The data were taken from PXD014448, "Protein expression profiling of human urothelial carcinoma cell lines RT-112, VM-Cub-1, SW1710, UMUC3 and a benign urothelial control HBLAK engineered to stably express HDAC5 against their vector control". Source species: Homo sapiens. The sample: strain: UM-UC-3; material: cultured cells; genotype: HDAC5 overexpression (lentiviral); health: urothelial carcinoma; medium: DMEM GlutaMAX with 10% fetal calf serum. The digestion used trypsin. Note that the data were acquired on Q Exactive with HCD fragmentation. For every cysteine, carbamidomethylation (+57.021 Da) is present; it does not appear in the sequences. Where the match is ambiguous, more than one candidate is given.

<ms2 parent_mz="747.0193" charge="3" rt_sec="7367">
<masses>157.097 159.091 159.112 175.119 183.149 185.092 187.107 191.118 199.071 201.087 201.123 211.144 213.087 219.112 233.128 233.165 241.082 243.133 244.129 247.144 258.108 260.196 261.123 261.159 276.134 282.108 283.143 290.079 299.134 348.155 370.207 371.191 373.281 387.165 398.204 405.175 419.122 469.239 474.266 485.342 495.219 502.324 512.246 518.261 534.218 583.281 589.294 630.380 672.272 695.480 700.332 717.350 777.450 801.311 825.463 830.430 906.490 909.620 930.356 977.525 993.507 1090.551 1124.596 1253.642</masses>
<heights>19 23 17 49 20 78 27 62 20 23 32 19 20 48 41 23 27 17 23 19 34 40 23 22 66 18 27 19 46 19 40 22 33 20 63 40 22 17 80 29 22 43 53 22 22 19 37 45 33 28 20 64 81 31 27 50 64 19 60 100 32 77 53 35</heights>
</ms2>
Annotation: 260.20 -> y2, 373.28 -> y3, 502.32 -> y4, 630.38 -> y5, 777.45 -> y6, 906.49 -> y7, 977.53 -> y8, 1124.60 -> y9, 1253.64 -> y10, 283.14 -> b3, 583.28 -> b7, 299.13 -> int. PSGG, 348.16 -> int. EFA, 371.19 -> int. QEL, 387.17 -> int. EFQ-H2O, 398.20 -> int. PSGGV, 405.18 -> int. EFQ, 419.12 -> int. CEE, 495.22 -> int. FAEF, 512.25 -> int. PSGGVN, 518.26 -> int. FQEL, 534.22 -> int. EFQE
Best hit: [+43.0058]-AAPSGGVNCEEFAEFQELLK
ID confidence: more likely than not
Neutral mass: 2238.036 Da